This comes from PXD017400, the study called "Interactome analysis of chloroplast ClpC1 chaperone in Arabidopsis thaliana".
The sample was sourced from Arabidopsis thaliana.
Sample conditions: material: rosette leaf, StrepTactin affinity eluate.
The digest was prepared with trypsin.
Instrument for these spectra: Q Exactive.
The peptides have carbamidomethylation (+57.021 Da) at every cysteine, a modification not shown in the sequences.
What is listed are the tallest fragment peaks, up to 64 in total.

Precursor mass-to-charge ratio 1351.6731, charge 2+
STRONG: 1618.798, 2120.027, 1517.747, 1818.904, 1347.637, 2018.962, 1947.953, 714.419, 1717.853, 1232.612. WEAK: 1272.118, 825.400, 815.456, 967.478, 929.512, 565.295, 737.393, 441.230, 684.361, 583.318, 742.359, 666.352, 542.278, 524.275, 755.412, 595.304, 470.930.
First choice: AAPETLTAETVTGIDTSDNTPQQTIK
Confidence: fairly high
Modified residues: none
Formula: C113H188N30O46
Calculated monoisotopic mass: 2701.3294 Da
Explained intensity: 94%
Neutral mass: 2701.332 Da
Order not fixed by the main ion series: A1-L6, G13-I14, T16-D18, P21-K26
Peak identities:
m/z 565.30: b_6-H2O
m/z 583.32: b_6
m/z 666.35: b_7-H2O
m/z 684.36: b_7
m/z 714.42: y_6
m/z 737.39: b_8-H2O
m/z 815.46: y_7
m/z 929.51: y_8
m/z 967.48: b_10-H2O
m/z 1232.61: y_11
m/z 1272.12: y_24-NH3++
m/z 1347.64: y_12
m/z 1517.75: y_14
m/z 1618.80: y_15
m/z 1717.85: y_16
m/z 1818.90: y_17
m/z 1947.95: y_18
m/z 2018.96: y_19
m/z 2120.03: y_20